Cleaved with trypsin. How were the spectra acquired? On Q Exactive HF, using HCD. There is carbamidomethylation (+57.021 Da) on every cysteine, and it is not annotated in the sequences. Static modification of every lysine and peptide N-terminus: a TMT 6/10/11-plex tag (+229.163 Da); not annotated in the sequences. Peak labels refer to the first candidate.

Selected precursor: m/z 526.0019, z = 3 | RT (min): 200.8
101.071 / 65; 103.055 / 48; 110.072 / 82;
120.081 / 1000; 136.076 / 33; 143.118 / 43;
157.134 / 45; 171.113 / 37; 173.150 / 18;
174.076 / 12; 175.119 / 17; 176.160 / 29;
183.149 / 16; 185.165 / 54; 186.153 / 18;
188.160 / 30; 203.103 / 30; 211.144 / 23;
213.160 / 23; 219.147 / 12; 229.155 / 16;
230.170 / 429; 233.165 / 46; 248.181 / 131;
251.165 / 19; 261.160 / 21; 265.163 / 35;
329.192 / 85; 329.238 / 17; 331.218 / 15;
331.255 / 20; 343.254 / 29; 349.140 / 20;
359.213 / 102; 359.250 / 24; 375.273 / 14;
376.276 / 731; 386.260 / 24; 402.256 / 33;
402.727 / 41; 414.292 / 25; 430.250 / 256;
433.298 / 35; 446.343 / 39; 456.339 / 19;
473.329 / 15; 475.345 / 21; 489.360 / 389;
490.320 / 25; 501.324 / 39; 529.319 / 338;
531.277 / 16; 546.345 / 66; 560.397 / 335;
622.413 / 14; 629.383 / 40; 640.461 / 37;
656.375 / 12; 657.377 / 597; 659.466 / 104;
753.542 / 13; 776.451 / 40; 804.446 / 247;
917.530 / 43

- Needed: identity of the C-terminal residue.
  That is lysine (K).

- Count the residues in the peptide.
  Residues: 10.

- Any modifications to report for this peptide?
  None.

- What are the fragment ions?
  Imm-F = 120.081, y1 = 376.276, b4 = 657.377, intact tag = 230.170, y2 = 489.360, b3 = 529.319, y3 = 560.397, b2 = 430.250, b5 = 804.446, y4 = 659.466, b1 = 359.213, Imm-Q = 101.071, int LV-CO = 185.165, int FL-CO = 233.165, b6 = 917.530, int AV-CO = 143.118, a5 = 776.451, a4 = 629.383, a3 = 501.324, int AV = 171.113, a2 = 402.256, y1-NH3 = 359.250, int LV = 213.160, int FL = 261.160, a1 = 331.218

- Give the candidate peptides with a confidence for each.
  EAVQFLVAIK
ID confidence: very strong, 99%

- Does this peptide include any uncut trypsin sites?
  No, none.

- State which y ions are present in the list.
  y1, y2, y3 and y4.

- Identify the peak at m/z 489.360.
  Identity of m/z 489.360: y2 - the last 2 residues (IK), charge 1+.